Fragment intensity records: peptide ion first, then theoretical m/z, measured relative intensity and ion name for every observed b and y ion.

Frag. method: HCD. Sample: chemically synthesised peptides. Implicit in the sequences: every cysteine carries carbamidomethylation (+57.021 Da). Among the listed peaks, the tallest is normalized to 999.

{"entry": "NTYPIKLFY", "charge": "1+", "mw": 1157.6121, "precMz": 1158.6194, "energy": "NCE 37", "productMz": [182.0812, 216.0979, 329.1496, 379.1612, 476.2140, 570.3286, 780.4655, 830.4771], "intensity": [50, 999, 260, 539, 180, 290, 60, 130], "ion": ["y1", "b2", "y2", "b3", "b4", "y4", "y6", "b7"]}

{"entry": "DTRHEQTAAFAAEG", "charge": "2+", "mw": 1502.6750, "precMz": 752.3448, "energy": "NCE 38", "productMz": [205.0819, 276.1190, 373.1830, 434.6990, 470.2176, 505.7361, 510.2419, 579.2703, 614.7889, 639.2845, 767.3431, 868.3907, 939.4279, 1010.4650, 1157.5334, 1228.5706], "intensity": [50, 30, 70, 500, 879, 999, 50, 70, 40, 100, 80, 30, 80, 320, 70, 50], "ion": ["y2", "y3", "b3", "b7^2", "b8^2", "b9^2", "b4", "b10^2", "b11^2", "b5", "b6", "b7", "b8", "b9", "b10", "b11"]}

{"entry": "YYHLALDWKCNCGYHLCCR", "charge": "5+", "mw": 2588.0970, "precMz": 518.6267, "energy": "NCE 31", "productMz": [175.1190, 335.1496, 373.1653, 454.6969, 464.1928, 483.2076, 495.1802, 509.8739, 563.2230, 571.9003, 577.2769, 608.2643, 610.2427, 620.2444, 647.9374, 648.3140, 671.6164, 700.2598, 709.3111, 745.3232, 764.3073, 857.3469, 908.3865, 914.8604, 965.4080], "intensity": [120, 60, 290, 40, 669, 120, 490, 260, 210, 559, 220, 539, 340, 160, 230, 450, 180, 999, 160, 350, 460, 130, 50, 130, 170], "ion": ["y1", "y2", "y5^2", "y6^2", "b3", "y7^2", "y3", "y11^3", "y8^2", "y12^3", "b4", "y4", "y13^3", "y9^2", "y14^3", "b5", "y15^3", "y10^2", "y16^3", "y5", "y11^2", "y12^2", "y6", "y13^2", "y7"]}